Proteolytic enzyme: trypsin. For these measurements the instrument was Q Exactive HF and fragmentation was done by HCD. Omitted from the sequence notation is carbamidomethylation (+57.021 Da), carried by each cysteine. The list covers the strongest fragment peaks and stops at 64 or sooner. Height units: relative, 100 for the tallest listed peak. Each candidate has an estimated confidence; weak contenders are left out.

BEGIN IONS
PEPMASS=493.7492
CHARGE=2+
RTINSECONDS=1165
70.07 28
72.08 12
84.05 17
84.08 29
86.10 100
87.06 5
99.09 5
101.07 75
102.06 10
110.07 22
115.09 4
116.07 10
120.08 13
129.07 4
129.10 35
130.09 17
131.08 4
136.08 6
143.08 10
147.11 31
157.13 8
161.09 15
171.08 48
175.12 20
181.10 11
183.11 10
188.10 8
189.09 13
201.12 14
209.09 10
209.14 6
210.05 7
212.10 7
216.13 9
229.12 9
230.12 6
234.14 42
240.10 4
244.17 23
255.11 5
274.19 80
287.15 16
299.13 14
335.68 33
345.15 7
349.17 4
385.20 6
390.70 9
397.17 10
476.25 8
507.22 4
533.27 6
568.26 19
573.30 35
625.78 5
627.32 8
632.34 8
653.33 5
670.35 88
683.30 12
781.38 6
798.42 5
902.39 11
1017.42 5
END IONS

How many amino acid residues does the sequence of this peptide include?
It contains 9 residues.

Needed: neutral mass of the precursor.
Result 985.484 Da; calc: (m/z − 1.00728) × 2.

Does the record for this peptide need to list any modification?
None to report.

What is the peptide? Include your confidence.
STQPPSDVR
Certainty: 0.99

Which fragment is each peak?
670.35: y6
274.19: y2
101.07: imm. Q
171.08: b2-H2O
573.30: y5
335.68: y6²⁺
70.07: imm. P
175.12: y1
84.05: imm. Q-NH3
287.15: y5²⁺
161.09: a2
299.13: b3-H2O
189.09: b2
72.08: imm. V
397.17: b4-NH3
390.70: y7-H2O²⁺
476.25: y4
781.38: y7-NH3
230.12: y4-NH3²⁺
798.42: y7
653.33: y6-NH3